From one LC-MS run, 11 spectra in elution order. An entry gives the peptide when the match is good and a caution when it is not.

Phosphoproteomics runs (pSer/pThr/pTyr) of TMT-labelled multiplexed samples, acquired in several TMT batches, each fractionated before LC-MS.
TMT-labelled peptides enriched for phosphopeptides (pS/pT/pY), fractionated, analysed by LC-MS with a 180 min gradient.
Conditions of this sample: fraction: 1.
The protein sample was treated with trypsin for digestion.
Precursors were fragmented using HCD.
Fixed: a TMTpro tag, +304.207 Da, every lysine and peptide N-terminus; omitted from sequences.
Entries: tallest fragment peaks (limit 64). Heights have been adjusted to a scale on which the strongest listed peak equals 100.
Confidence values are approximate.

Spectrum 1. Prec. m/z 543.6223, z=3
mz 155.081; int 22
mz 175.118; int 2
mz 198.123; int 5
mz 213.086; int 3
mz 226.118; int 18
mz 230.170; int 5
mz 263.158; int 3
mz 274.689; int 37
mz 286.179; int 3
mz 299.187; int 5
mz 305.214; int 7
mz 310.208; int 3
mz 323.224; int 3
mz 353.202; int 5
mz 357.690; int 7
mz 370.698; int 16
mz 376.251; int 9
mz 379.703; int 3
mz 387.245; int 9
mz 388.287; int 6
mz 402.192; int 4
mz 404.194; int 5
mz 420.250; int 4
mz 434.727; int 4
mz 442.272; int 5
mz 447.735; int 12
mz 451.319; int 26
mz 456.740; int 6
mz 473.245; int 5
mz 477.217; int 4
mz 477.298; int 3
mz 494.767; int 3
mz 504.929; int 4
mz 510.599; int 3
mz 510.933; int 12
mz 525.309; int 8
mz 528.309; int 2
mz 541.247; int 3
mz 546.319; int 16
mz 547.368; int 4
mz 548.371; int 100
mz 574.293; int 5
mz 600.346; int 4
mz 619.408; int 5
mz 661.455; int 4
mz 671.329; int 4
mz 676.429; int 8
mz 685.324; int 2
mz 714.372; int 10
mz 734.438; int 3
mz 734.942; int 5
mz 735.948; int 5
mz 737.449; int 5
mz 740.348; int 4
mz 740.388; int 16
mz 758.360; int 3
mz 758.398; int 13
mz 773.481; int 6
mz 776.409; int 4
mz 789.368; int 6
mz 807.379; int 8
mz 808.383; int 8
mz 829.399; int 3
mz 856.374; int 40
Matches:
#1 ATS(ph)PDPGAPK	confident, 98%
Monoisotopic mass: 1627.8468 Da
Matched intensity: 57%
Backbone bonds with an ion: 7 of 9
Neutral mass: 1627.845 Da
Identified fragments:
ion	m/z
y1	451.319
y2	548.371
y2²⁺	274.689
y3	619.408
y3²⁺	310.208
y4	676.429
y5	773.481
y5²⁺	387.245
b1	376.251
b2	477.298
b5	856.374
b3-H3PO4	546.319
b5-H3PO4	758.398
int. PG	155.081
int. PD	213.086
int. PGA	226.118
whole tag	305.214

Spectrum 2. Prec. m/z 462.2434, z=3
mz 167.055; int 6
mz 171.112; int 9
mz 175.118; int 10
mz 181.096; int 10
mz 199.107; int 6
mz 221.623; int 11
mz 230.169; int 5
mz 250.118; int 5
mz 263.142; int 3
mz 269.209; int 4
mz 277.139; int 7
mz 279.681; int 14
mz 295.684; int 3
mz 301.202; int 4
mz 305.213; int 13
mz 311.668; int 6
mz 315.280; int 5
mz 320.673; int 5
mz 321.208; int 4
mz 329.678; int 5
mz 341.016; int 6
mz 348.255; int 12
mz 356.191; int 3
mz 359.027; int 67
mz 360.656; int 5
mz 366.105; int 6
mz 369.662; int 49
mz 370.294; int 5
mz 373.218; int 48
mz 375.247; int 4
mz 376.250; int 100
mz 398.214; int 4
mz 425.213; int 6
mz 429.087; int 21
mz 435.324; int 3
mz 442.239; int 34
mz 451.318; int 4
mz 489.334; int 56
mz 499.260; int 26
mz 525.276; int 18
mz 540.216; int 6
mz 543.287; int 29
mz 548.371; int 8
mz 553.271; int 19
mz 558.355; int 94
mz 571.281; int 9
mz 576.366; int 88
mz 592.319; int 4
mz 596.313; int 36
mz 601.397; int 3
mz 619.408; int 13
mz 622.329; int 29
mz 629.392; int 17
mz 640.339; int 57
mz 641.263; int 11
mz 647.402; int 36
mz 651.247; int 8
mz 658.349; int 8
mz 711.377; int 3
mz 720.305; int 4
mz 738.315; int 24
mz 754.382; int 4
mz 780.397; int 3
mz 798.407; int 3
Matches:
#1 AISAPTS(ph)PTR	confident, 98%
Monoisotopic mass: 1383.7084 Da
Matched intensity: 68%
Backbone bonds with an ion: 8 of 9
Neutral mass: 1383.708 Da
Identified fragments:
ion	m/z
y1	175.118
y3	373.218
y4	540.216
y5	641.263
y6	738.315
y6²⁺	369.662
b1	376.250
b2	489.334
b3	576.366
b4	647.402
y3-NH3	356.191
y4-H3PO4	442.239
y4-H3PO4²⁺	221.623
y5-H3PO4	543.287
y6-H3PO4	640.339
y6-H2O	720.305
y6-H3PO4²⁺	320.673
y6-H2O²⁺	360.656
y7-H3PO4	711.377
y8-H3PO4	798.407
b3-H2O	558.355
b4-H2O	629.392
a1	348.255
a3	548.371
a4	619.408
int. PT-CO	171.112
int. PT-H2O	181.096
int. PT	199.107
int. PTS(ph)	366.105
whole tag	305.213

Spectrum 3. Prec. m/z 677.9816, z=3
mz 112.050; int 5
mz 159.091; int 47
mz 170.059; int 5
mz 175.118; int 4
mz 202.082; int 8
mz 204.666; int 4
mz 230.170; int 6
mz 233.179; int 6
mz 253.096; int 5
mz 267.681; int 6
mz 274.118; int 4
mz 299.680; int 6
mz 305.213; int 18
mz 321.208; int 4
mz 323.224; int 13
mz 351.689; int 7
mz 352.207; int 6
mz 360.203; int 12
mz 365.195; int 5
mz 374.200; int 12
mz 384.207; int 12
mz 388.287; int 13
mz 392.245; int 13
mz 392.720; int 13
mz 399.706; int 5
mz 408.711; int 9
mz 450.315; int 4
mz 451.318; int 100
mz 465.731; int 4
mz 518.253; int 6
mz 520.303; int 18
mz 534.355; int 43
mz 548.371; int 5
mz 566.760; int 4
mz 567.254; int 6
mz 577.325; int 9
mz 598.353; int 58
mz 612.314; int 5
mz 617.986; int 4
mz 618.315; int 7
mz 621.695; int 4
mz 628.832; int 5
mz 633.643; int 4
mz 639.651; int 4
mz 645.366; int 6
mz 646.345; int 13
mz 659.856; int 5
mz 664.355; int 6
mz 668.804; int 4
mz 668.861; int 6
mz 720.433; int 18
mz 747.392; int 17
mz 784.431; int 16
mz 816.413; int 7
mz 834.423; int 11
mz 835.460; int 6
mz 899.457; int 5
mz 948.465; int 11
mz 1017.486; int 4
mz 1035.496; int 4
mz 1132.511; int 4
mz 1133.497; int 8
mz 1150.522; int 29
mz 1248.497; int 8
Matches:
#1 SQGST(ph)SNSDWM(ox)K	leaning, 70%
#2 SQGS(ph)TSNSDWM(ox)K	doubtful, 15%
#3 SQGSTS(ph)NSDWM(ox)K	doubtful, 15%
The fragments leave the site open.
Neutral mass: 2030.923 Da
Identified fragments under the best match:
ion	m/z
y1	451.318
y2	598.353
y2²⁺	299.680
y3	784.431
y3²⁺	392.720
y4	899.457
b1	392.245
b2	520.303
b3	577.325
b4	664.355
b9	1248.497
y2-CH4SO	534.355
y2-CH4SO²⁺	267.681
y3-CH4SO	720.433
y3-NH3²⁺	384.207
y4-CH4SO	835.460
b4-H2O	646.345
b5-H3PO4	747.392
b6-H3PO4	834.423
b7-H3PO4	948.465
b8-H3PO4	1035.496
b9-H3PO4	1150.522
int. SN	202.082
imm W	159.091
whole tag	305.213

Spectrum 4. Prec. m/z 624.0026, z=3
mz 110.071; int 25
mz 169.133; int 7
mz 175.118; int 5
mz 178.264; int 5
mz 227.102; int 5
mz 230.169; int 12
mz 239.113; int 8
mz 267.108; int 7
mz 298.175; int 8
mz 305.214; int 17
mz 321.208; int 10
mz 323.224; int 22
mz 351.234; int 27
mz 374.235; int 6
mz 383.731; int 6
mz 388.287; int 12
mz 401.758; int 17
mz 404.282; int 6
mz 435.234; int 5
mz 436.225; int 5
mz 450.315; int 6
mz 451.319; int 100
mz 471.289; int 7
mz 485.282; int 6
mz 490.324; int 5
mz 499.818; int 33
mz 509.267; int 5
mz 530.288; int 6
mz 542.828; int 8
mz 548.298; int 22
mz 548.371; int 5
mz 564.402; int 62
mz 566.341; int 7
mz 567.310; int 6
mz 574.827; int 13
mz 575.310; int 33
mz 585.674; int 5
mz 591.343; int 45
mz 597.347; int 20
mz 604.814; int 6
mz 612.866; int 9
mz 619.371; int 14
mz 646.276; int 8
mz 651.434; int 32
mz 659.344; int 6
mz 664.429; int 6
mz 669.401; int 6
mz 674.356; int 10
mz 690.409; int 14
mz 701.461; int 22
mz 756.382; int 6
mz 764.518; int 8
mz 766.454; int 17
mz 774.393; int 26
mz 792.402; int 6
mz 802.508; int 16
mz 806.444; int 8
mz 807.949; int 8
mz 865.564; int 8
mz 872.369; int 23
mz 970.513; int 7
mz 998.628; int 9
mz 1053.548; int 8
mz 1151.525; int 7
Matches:
#1 S(ph)SSPEPVTHLK	tentative, 55%
#2 SSS(ph)PEPVTHLK	doubtful, 35%
#3 SS(ph)SPEPVTHLK	doubtful, 10%
The fragments leave the site open.
Neutral mass: 1868.986 Da
Identified fragments under the best match:
ion	m/z
y1	451.319
y2	564.402
y3	701.461
y3²⁺	351.234
y4	802.508
y4²⁺	401.758
y6	998.628
y6²⁺	499.818
y8²⁺	612.866
b3	646.276
b5	872.369
b3-H3PO4	548.298
b5-H3PO4	774.393
b7-H3PO4	970.513
b8-H2O	1151.525
b9-H3PO4²⁺	604.814
prec-H3PO4³⁺	591.343
int. PE	227.102
int. TH	239.113
int. PVT	298.175
int. PVTH	435.234
imm H	110.071
whole tag	305.214

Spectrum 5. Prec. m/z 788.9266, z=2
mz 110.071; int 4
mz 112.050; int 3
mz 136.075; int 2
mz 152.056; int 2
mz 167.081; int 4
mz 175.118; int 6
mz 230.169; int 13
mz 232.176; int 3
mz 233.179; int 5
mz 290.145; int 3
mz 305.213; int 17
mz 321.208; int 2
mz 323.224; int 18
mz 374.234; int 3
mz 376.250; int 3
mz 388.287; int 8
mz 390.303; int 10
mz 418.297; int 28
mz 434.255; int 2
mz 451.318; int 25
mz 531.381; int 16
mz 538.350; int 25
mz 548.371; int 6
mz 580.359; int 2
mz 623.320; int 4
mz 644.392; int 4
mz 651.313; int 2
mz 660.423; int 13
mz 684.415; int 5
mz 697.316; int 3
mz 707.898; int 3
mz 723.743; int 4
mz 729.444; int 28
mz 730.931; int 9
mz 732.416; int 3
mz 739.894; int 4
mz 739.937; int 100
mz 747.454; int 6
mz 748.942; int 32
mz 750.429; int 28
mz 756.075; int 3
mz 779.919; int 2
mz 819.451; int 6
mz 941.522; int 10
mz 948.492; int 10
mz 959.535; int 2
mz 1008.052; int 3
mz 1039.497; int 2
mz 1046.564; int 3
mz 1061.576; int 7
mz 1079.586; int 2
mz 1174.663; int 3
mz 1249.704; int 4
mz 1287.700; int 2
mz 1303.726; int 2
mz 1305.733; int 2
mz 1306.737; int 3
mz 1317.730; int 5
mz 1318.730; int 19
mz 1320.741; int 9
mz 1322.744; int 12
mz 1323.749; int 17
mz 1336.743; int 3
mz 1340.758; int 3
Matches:
#1 LIES(ph)PDSK	confident, 99%
Monoisotopic mass: 1575.8406 Da
Matched intensity: 56%
Backbone bonds with an ion: 6 of 7
Neutral mass: 1575.839 Da
Identified fragments:
ion	m/z
y1	451.318
y2	538.350
y4	750.429
b1	418.297
b2	531.381
b3	660.423
b6	1039.497
y4-H2O	732.416
y5-H3PO4	819.451
y6-H3PO4	948.492
y7-H3PO4	1061.576
b4-H3PO4	729.444
b6-H3PO4	941.522
a1	390.303
prec-H3PO4²⁺	739.937
prec-H2O²⁺	779.919
whole tag	305.213

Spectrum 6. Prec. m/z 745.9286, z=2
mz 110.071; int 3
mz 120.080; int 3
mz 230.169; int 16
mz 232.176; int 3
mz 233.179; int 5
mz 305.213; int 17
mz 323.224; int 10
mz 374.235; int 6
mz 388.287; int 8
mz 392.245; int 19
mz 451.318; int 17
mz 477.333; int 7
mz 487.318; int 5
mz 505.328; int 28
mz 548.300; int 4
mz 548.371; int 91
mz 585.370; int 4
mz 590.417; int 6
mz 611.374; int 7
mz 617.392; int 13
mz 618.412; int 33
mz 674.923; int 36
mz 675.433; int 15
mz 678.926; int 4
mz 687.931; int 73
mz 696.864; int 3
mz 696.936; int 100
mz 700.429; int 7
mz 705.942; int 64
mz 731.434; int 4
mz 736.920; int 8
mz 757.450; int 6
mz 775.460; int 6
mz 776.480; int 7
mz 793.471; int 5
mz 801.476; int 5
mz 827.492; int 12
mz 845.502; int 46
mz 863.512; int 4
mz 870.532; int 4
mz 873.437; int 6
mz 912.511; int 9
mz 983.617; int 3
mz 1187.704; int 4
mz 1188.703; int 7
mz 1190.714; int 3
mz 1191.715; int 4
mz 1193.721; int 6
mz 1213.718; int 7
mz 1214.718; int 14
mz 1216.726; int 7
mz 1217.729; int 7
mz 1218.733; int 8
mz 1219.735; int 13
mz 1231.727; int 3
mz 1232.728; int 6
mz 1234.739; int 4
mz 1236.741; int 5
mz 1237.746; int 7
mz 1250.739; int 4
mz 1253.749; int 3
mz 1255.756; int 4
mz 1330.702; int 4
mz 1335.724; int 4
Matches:
#1 SLITGS(ph)PK	tentative, 50%
#2 SLITGPS(ph)K	doubtful, 20%
Two adjacent residues could be the other way round.
Neutral mass: 1489.843 Da
Identified fragments under the best match:
ion	m/z
y1	451.318
y2	548.371
y5	873.437
b1	392.245
b2	505.328
b3	618.412
b5	776.480
y3-H3PO4	617.392
y5-H3PO4	775.460
b2-H2O	487.318
b6-H3PO4	845.502
a2	477.333
a3	590.417
prec-H3PO4²⁺	696.936
prec-H2O²⁺	736.920
whole tag	305.213

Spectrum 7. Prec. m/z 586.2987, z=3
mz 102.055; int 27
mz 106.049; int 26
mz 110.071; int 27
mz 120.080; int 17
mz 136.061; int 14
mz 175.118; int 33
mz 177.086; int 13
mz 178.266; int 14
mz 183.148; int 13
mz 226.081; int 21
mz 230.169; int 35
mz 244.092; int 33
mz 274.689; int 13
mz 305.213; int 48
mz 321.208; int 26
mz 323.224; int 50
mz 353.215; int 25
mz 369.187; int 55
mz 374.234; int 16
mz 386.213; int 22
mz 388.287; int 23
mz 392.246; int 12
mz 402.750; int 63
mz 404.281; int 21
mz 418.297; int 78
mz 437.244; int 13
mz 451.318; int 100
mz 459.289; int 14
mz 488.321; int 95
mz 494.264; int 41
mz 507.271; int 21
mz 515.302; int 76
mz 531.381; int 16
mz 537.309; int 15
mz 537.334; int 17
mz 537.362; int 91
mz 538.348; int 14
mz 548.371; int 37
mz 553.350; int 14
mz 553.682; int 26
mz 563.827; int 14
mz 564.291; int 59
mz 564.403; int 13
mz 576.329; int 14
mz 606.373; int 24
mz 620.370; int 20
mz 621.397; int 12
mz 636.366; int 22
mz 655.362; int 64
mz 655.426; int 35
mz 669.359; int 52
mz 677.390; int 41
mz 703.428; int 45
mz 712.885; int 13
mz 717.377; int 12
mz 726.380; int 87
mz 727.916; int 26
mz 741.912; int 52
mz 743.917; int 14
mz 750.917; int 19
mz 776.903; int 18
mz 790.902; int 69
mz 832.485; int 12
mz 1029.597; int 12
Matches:
#1 LLGDSRT(ph)PINEAS	tentative, 60%
#2 LLGDS(ph)RTPINEAS	tentative, 40%
The fragments leave the site open.
Neutral mass: 1755.874 Da
Identified fragments under the best match:
ion	m/z
y1	106.049
y2	177.086
b1	418.297
b2	531.381
b4	703.428
b7²⁺	564.291
b9²⁺	669.359
b10²⁺	726.380
b11²⁺	790.902
b7-H3PO4	1029.597
b7-H3PO4²⁺	515.302
b8-H3PO4²⁺	563.827
b9-H3PO4²⁺	620.370
b10-H3PO4²⁺	677.390
b10-H2O²⁺	717.377
b11-H3PO4²⁺	741.912
imm E	102.055
whole tag	305.213

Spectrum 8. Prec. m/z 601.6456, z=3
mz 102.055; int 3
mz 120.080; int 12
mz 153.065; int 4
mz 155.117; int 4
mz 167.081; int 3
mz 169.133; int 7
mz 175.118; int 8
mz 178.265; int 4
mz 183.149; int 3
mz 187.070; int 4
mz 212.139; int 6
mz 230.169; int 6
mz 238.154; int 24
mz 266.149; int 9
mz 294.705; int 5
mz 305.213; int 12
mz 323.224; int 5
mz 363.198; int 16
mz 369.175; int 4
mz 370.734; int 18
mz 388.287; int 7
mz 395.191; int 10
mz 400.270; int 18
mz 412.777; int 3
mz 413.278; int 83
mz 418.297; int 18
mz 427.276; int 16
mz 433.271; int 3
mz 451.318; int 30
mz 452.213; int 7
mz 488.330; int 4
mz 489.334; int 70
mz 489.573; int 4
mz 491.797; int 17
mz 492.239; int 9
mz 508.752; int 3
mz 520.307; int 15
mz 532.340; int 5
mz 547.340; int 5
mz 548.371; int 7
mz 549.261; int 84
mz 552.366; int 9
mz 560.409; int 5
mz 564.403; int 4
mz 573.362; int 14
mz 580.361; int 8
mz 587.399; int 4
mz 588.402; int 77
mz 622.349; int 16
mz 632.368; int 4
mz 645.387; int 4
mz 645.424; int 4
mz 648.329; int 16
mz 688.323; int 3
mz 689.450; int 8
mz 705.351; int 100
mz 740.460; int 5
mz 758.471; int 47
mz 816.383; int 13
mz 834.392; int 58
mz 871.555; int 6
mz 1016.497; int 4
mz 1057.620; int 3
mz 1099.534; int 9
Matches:
#1 LAVTS(ph)LEGVGESTR	confident, 99%
Monoisotopic mass: 1801.9147 Da
Matched intensity: 57%
Backbone bonds with an ion: 11 of 13
Neutral mass: 1801.915 Da
Identified fragments:
ion	m/z
y1	175.118
y3	363.198
y4	492.239
y5	549.261
y6	648.329
y7	705.351
y8	834.392
b1	418.297
b2	489.334
b3	588.402
b4	689.450
y7-NH3	688.323
y8-H2O	816.383
y10-H3PO4	1016.497
y10-H3PO4²⁺	508.752
b5-H3PO4	758.471
b6-H3PO4	871.555
b8-H3PO4	1057.620
a3	560.409
int. EG	187.070
imm E	102.055
whole tag	305.213

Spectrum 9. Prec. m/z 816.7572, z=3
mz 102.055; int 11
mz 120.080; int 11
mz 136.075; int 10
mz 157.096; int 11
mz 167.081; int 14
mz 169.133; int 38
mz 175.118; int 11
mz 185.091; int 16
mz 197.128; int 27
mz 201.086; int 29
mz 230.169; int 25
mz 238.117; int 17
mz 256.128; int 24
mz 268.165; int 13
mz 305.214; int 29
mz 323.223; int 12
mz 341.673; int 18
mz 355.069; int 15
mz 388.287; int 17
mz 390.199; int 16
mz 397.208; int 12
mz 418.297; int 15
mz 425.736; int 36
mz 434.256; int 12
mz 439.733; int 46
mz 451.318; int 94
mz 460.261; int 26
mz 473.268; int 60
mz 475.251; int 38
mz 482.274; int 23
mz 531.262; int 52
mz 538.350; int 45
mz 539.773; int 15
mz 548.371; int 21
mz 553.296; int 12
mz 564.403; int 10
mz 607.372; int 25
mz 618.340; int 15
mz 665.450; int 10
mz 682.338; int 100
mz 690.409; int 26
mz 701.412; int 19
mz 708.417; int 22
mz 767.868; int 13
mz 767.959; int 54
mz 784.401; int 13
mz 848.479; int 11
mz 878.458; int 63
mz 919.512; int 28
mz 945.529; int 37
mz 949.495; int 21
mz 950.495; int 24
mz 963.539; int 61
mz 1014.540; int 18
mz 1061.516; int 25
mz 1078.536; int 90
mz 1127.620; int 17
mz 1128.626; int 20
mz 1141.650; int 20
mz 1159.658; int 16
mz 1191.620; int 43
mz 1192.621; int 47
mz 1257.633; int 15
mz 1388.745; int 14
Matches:
#1 TM(ox)EPVAELPVPSATS(ph)SK	fairly confident, 90%
#2 TM(ox)EPVAELPVPSAT(ph)SSK	doubtful, 5%
The fragments leave the site open.
Monoisotopic mass: 2447.2516 Da
Matched intensity: 62%
Backbone bonds with an ion: 9 of 16
Neutral mass: 2447.250 Da
Identified fragments under the best match:
ion	m/z
y1	451.318
y2	538.350
y7	1061.516
y7²⁺	531.262
y9	1257.633
b2	553.296
b3	682.338
b5	878.458
b6	949.495
b7	1078.536
b8	1191.620
y3-H3PO4	607.372
y4-H3PO4	708.417
y7-H3PO4	963.539
y7-H3PO4²⁺	482.274
y9-H3PO4	1159.658
b3-CH4SO	618.340
b7-CH4SO	1014.540
b8-CH4SO	1127.620
int. PS-CO	157.096
int. PS-H2O	167.081
int. PV-CO	169.133
int. PS	185.091
int. PV	197.128
int. AE	201.086
int. PSA-H2O	238.117
int. PSA	256.128
int. PVA	268.165
int. EPVA	397.208
imm E	102.055
whole tag	305.214
b6 iso1	950.495
b8-CH4SO iso1	1128.626
b8 iso1	1192.621

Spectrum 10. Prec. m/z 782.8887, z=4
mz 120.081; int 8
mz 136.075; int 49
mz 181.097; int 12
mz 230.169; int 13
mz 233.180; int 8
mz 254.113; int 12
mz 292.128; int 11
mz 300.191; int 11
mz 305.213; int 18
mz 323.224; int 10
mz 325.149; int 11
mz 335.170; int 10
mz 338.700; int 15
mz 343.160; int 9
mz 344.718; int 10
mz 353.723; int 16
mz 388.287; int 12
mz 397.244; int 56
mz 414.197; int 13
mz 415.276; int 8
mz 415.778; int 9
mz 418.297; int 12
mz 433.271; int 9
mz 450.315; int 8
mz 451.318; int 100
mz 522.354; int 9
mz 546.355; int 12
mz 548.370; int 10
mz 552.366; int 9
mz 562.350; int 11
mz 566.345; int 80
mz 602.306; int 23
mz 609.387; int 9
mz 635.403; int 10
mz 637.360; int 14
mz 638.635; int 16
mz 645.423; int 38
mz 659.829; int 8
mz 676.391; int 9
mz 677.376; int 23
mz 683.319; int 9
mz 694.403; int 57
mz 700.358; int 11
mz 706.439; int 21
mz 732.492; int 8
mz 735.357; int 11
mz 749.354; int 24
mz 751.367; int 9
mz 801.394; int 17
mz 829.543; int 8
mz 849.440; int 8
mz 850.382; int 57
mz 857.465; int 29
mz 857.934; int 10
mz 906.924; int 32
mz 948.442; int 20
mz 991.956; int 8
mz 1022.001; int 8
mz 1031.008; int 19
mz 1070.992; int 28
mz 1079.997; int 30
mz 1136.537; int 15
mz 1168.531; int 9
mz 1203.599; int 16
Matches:
#1 QGFPDRES(ph)PVSDLTSTGLYQDK	confident, 98%
Monoisotopic mass: 3127.5360 Da
Matched intensity: 61%
Backbone bonds with an ion: 11 of 21
Neutral mass: 3127.526 Da
Identified fragments:
ion	m/z
y1	451.318
y2	566.345
y3	694.403
y4	857.465
b1	433.271
b3	637.360
b5	849.440
b10²⁺	749.354
b12²⁺	850.382
b13²⁺	906.924
b17²⁺	1079.997
b18²⁺	1136.537
y3-H2O	676.391
y3-NH3	677.376
y3-H2O²⁺	338.700
b8-H3PO4	1203.599
b8-H3PO4²⁺	602.306
b12-H3PO4²⁺	801.394
b13-H3PO4²⁺	857.934
b14-H2O²⁺	948.442
b15-H2O²⁺	991.956
b17-H3PO4²⁺	1031.008
b17-H2O²⁺	1070.992
int. YQ	292.128
imm F	120.081
imm Y	136.075
whole tag	305.213

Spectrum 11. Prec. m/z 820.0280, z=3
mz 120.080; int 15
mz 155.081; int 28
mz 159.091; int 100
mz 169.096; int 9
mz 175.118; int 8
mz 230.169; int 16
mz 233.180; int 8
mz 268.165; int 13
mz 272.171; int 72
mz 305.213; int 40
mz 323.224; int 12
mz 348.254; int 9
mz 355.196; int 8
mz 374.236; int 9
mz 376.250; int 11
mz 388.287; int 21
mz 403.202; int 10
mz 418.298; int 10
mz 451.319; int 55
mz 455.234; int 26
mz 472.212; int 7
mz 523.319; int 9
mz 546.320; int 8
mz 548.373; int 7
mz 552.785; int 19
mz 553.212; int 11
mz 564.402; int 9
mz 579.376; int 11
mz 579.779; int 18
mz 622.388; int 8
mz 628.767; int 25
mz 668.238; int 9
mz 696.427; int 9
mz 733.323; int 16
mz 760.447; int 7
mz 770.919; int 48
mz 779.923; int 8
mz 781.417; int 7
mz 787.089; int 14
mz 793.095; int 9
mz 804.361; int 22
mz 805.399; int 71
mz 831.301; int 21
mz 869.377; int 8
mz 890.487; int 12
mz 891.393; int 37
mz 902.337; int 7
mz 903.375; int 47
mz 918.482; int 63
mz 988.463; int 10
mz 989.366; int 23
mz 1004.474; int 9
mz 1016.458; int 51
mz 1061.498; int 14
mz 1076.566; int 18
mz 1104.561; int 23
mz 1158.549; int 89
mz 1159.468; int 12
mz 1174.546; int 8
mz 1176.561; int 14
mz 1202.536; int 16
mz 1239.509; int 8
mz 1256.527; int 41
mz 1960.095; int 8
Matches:
#1 S(ph)ATSGDIWPGLSAYDNS(ph)PR	fairly confident, 85%
#2 SAT(ph)SGDIWPGLSAYDNS(ph)PR	doubtful, 10%
#3 SATS(ph)GDIWPGLSAYDNS(ph)PR	doubtful, 5%
The fragments leave the site open.
Monoisotopic mass: 2457.0575 Da
Matched intensity: 70%
Backbone bonds with an ion: 12 of 18
Neutral mass: 2457.062 Da
Identified fragments under the best match:
ion	m/z
y1	175.118
y2	272.171
y4	553.212
y5	668.238
y6	831.301
y7	902.337
y8	989.366
y10	1159.468
y11	1256.527
y11²⁺	628.767
b1	472.212
b6	903.375
b7	1016.458
b8	1202.536
y4-H3PO4	455.234
y6-H3PO4	733.323
y7-H3PO4	804.361
y8-H3PO4	891.393
y9-H3PO4	1004.474
y10-H3PO4	1061.498
y11-H3PO4	1158.549
y11-NH3	1239.509
y11-H3PO4²⁺	579.779
b3-H3PO4	546.320
b6-H3PO4	805.399
b7-H3PO4	918.482
b8-H3PO4	1104.561
a7	988.463
a8	1174.546
int. PG	155.081
int. PGL	268.165
int. PGLS	355.196
imm W	159.091
whole tag	305.213